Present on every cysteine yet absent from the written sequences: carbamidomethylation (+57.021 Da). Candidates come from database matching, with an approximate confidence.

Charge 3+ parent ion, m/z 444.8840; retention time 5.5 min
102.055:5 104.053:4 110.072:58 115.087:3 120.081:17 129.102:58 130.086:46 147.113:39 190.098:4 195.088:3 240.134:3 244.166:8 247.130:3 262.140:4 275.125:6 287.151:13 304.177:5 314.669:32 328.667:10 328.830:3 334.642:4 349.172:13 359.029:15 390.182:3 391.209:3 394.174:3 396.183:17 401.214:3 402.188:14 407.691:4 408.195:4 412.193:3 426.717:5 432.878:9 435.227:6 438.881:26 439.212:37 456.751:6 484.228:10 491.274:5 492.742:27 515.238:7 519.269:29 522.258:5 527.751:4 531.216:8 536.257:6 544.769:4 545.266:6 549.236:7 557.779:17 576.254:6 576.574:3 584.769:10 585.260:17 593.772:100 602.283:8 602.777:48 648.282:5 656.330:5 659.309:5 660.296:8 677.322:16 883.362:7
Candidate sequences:
#1 FRSAGHGRDSDK [very strong]
Calculated mass: 1331.6331 Da
Bond coverage: 8 of 11
Precursor neutral mass: 1331.630 Da
Order not fixed by the main ion series: F1-R2, A4-G5, G7-R8
Matched peaks: 110.072: imm. H, 120.081: imm. F, 129.102: y1-H2O, 130.086: y1-NH3, 147.113: y1, 195.088: int GH, 262.140: y2, 287.151: b2-NH3, 304.177: b2, 328.667: b6^2, 349.172: y3, 391.209: b3, 407.691: y7^2, 426.717: b8-NH3^2, 435.227: b8^2, 438.881: prec-H2O^3, 439.212: prec-NH3^3, 484.228: b9-NH3^2, 491.274: a5, 492.742: b9^2, 515.238: y10^2, 519.269: b5, 536.257: b10^2, 584.769: b11-H2O^2, 585.260: b11-NH3^2, 593.772: b11^2, 602.283: y5-H2O, 656.330: b6, 659.309: y6-H2O, 660.296: y6-NH3, 677.322: y6

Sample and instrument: Organism(s): Homo sapiens. Sample conditions: strain: U2OS; treatment: hydroxyurea; time: 24 h; extract: His10-SUMO-2 conjugate purification (denaturing). The proteins had been digested by trypsin. Tandem mass spectra were obtained by HCD.